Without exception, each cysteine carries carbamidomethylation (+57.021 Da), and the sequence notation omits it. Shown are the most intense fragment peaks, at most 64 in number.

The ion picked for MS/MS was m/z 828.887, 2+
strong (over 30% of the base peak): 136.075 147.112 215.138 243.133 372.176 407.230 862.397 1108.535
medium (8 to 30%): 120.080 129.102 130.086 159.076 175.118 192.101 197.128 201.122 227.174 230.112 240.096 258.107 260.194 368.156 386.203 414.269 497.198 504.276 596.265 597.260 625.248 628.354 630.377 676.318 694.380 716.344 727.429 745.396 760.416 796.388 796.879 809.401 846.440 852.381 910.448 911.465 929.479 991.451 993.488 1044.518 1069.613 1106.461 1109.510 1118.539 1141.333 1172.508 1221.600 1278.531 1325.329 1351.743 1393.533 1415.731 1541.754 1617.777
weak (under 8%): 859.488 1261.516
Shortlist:
* IEEIDM[+15.9949]TDSTVM[+15.9949]LK | 99%
Formula: C68H117N15O28S2
Theoretical neutral mass: 1655.7634 Da
Bonds covered: 9 of 13
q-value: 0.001
Neutral mass: 1655.759 Da
Peak annotations: 147.112 y1, 260.194 y2, 407.230 y3, 694.380 y6, 809.401 y7, 910.448 y8, 1172.508 y10, 243.133 b2, 372.176 b3, 129.102 y1-H2O, 130.086 y1-NH3, 630.377 y6-CH4SO, 993.488 y9-CH4SO, 1221.600 y11-CH4SO, 215.138 a2

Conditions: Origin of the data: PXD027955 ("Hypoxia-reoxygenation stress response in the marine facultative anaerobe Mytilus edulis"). The biological source of the sample is Mytilus edulis. The sample: material: digestive gland mitochondria; extract: phosphoprotein enrichment; treatment: normoxic control. The proteins had been digested by trypsin. The instrument used was Q Exactive.